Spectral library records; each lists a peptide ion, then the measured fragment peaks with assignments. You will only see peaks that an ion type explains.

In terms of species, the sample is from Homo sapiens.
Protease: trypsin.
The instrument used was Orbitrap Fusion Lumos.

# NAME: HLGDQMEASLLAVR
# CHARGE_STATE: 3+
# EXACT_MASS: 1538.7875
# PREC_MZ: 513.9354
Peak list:
175.119|61 [y1]
223.154|19 [a2]
251.150|45 [b2]
345.224|57 [y3]
458.309|80 [y4]
551.259|100 [b5]
571.396|39 [y5]
658.419|58 [y6]
682.300|55 [b6]
729.460|90 [y7]
811.335|42 [b7]
840.491|23 [y8-H2O]
858.507|27 [y8]
951.400|23 [b9-H2O]
969.408|28 [b9]
Est. probability: 0.99

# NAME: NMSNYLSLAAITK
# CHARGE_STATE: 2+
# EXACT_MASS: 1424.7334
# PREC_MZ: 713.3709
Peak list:
129.102|37 [y1-H2O]
136.075|46 [imm(Y)]
147.113|26 [y1]
218.095|73 [a2]
229.063|18 [b2-NH3]
246.090|70 [b2]
248.160|41 [y2]
315.111|16 [b3-H2O]
361.243|17 [y3]
365.145|18 [internal SNY]
432.280|36 [y4]
503.318|43 [y5]
610.222|22 [b5]
616.406|23 [y6]
703.433|77 [y7]
816.518|97 [y8]
979.586|28 [y9]
1093.613|37 [y10]
1180.652|100 [y11]
Est. probability: 0.99

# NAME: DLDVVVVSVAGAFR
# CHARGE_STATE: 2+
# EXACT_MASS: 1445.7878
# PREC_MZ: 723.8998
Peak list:
175.119|10 [y1]
187.108|13 [internal VS]
201.123|48 [a2]
215.104|10 [internal DV]
229.118|23 [b2]
314.170|14 [internal DVV]
344.145|100 [b3]
415.221|11 [a4]
443.214|43 [b4]
450.246|21 [y4]
521.282|31 [y5]
542.282|27 [b5]
620.344|16 [y6]
641.353|23 [b6]
707.383|75 [y7]
806.449|76 [y8]
809.447|23 [b8-H2O]
905.517|95 [y9]
1004.585|81 [y10]
1103.648|11 [y11]
1218.693|11 [y12]
Est. probability: 0.99